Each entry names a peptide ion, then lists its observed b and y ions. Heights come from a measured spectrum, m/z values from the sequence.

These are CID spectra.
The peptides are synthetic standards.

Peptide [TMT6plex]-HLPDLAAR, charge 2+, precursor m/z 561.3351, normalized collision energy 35
175.12 / 4 y1
317.19 / 1 y3
346.70 / 5 b4++
367.23 / 15 b1
378.22 / 1 y7++
403.24 / 5 b5++
430.28 / 63 y4
438.76 / 8 b6++
474.28 / 4 b7++
480.31 / 24 b2
545.30 / 5 y5
642.36 / 22 y6
692.39 / 55 b4
755.44 / 100 y7
805.48 / 3 b5
876.51 / 5 b6
947.55 / 9 b7

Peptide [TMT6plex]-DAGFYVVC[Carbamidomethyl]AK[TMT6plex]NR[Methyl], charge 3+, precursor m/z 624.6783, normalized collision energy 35
189.13 / 12 y1
303.18 / 21 y2
330.72 / 5 y3++
345.20 / 30 b1
366.24 / 11 y4++
416.23 / 14 b2
446.26 / 18 y5++
473.26 / 20 b3
495.79 / 26 y6++
545.32 / 9 y7++
620.32 / 1 b4
626.86 / 2 y8++
660.44 / 13 y3
700.39 / 14 y9++
728.90 / 27 y10++
731.47 / 24 y4
764.42 / 100 y11++
783.39 / 80 b5
785.43 / 41 b10++
842.45 / 75 b11++
882.46 / 51 b6
891.50 / 28 y5
981.52 / 24 b7
990.57 / 19 y6
1089.64 / 15 y7
1141.55 / 3 b8
1212.59 / 1 b9
1252.70 / 2 y8
1527.83 / 2 y11

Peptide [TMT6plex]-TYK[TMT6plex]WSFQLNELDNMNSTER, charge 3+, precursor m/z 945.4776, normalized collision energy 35
426.19 / 8 y7++
492.24 / 4 y4
519.31 / 12 b4++
562.83 / 16 b5++
606.28 / 16 y5
636.36 / 20 b6++
700.39 / 100 b7++
718.33 / 8 y12++
737.32 / 12 y6
756.93 / 48 b8++
813.96 / 76 b9++
851.37 / 80 y7
855.89 / 8 y14++
878.48 / 76 b10++
899.41 / 4 y15++
935.02 / 8 b11++
966.39 / 24 y8
992.53 / 92 b12++
1037.62 / 4 b4
1049.55 / 24 b13++
1079.48 / 28 y9
1115.07 / 4 b14++
1124.65 / 8 b5
1172.10 / 12 b15++
1208.52 / 28 y10
1252.61 / 12 y18++
1271.72 / 8 b6
1322.56 / 40 y11
1330.66 / 32 b18++
1399.78 / 4 b7
1435.65 / 12 y12

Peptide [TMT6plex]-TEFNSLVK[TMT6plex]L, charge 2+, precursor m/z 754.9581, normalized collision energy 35
331.22 / 12 b1
460.26 / 32 b2
489.36 / 47 y2
588.43 / 26 y3
589.85 / 6 y8++
607.33 / 15 b3
689.41 / 100 b8++
701.51 / 15 y4
721.37 / 21 b4
788.54 / 20 y5
808.40 / 17 b5
902.59 / 24 y6
921.49 / 29 b6
1020.56 / 42 b7
1049.66 / 37 y7
1178.70 / 18 y8

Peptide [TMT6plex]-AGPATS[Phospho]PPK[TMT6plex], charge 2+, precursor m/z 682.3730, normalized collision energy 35
301.21 / 4 b1
358.23 / 5 b2
376.28 / 23 y1
473.33 / 4 y2
526.32 / 5 b4
532.27 / 1 y8++
570.38 / 100 y3
627.37 / 5 b5
737.38 / 1 y4
794.36 / 4 b6
838.43 / 1 y5
909.46 / 1 y6
1006.52 / 2 y7
1063.54 / 2 y8

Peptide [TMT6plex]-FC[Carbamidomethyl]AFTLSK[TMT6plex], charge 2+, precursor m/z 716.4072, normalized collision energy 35
376.28 / 32 y1
377.24 / 39 b1
463.31 / 74 y2
537.27 / 54 b2
576.39 / 44 y3
608.31 / 52 b3
677.44 / 75 y4
755.37 / 54 b4
824.51 / 68 y5
856.42 / 46 b5
895.55 / 56 y6
969.51 / 46 b6
1055.58 / 100 y7
1056.54 / 40 b7

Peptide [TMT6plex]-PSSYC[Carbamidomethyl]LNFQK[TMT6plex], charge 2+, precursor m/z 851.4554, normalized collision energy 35
327.22 / 3 b1
376.28 / 100 y1
414.26 / 29 b2
439.77 / 2 y5++
501.29 / 43 b3
504.33 / 35 y2
644.83 / 5 y8++
651.40 / 70 y3
664.35 / 41 b4
688.35 / 3 y9++
765.45 / 87 y4
824.38 / 95 b5
878.53 / 65 y5
937.47 / 48 b6
1038.56 / 95 y6
1051.51 / 75 b7
1198.58 / 60 b8
1201.62 / 73 y7
1288.66 / 51 y8
1326.64 / 76 b9
1375.69 / 21 y9

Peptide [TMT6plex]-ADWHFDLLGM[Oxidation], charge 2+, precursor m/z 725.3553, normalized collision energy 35
223.07 / 1 y2
301.21 / 4 b1
336.16 / 6 y3
416.23 / 13 b2
443.72 / 3 b5++
449.24 / 3 y4
501.24 / 61 b6++
557.78 / 100 b7++
564.27 / 6 y5
602.31 / 7 b3
614.32 / 70 b8++
642.83 / 56 b9++
711.34 / 11 y6
739.37 / 10 b4
848.40 / 4 y7
886.44 / 13 b5
1001.47 / 11 b6
1034.48 / 7 y8
1114.55 / 11 b7
1149.50 / 1 y9
1227.64 / 6 b8
1284.66 / 6 b9

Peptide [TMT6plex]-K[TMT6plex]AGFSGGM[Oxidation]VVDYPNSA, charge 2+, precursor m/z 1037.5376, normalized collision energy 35
388.18 / 17 y4
551.25 / 25 y5
587.43 / 8 b1
605.84 / 10 b8++
655.37 / 12 b9++
658.47 / 6 b2
666.27 / 2 y6
704.90 / 15 b10++
715.49 / 2 b3
762.42 / 100 b11++
765.34 / 3 y7
843.95 / 84 b12++
862.56 / 8 b4
864.41 / 1 y8
892.48 / 3 b13++
949.59 / 24 b5
993.01 / 14 b15++
1006.61 / 98 b6
1011.45 / 1 y9
1063.63 / 3 b7
1210.67 / 6 b8
1212.52 / 1 y12
1309.73 / 10 b9
1408.80 / 22 b10
1487.65 / 1 y15
1523.83 / 35 b11
1686.89 / 35 b12

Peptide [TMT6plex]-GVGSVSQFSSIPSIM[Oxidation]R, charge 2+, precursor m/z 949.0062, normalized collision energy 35
619.32 / 50 y5
629.38 / 25 b5
1165.61 / 25 b10
1278.69 / 100 b11

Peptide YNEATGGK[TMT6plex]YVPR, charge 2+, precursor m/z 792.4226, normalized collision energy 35
272.17 / 14 y2
278.11 / 6 b2
371.24 / 5 y3
407.16 / 8 b3
474.80 / 10 y6++
478.19 / 1 b4
503.31 / 6 y7++
525.77 / 2 b8++
534.30 / 10 y4
553.83 / 12 y8++
579.24 / 4 b5
589.35 / 100 y9++
636.26 / 3 b6
653.87 / 17 y10++
656.84 / 2 b10++
693.28 / 7 b7
705.37 / 2 b11++
710.89 / 35 y11++
891.56 / 4 y5
948.58 / 10 y6
1005.60 / 25 y7
1050.54 / 13 b8
1106.65 / 27 y8
1177.69 / 11 y9
1213.61 / 8 b9
1306.73 / 5 y10
1312.67 / 29 b10
1409.73 / 7 b11